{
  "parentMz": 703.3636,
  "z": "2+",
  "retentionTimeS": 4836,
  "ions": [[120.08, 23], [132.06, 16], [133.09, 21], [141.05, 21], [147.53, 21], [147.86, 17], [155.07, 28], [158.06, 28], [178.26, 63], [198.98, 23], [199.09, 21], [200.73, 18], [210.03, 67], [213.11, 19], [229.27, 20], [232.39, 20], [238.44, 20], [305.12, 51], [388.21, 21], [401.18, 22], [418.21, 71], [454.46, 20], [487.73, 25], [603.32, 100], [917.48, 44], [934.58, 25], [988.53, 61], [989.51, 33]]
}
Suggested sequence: (carb)-NFLASQVPFPSR (prob. 0.40); anything else (prob. 0.60)
Observed mass: 1404.713 Da
Peaks accounted for: 603.32 y5 | 418.21 b3 | 988.53 y9 | 305.12 b2 | 917.48 y8 | 158.06 b1 | 120.08 Imm-F | 401.18 b3-NH3

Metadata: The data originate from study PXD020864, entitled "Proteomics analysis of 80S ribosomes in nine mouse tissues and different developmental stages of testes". The biological material was derived from Mus musculus. Peptides were generated by digestion with trypsin. Acquisition details: instrument Orbitrap Fusion Lumos, fragmentation HCD.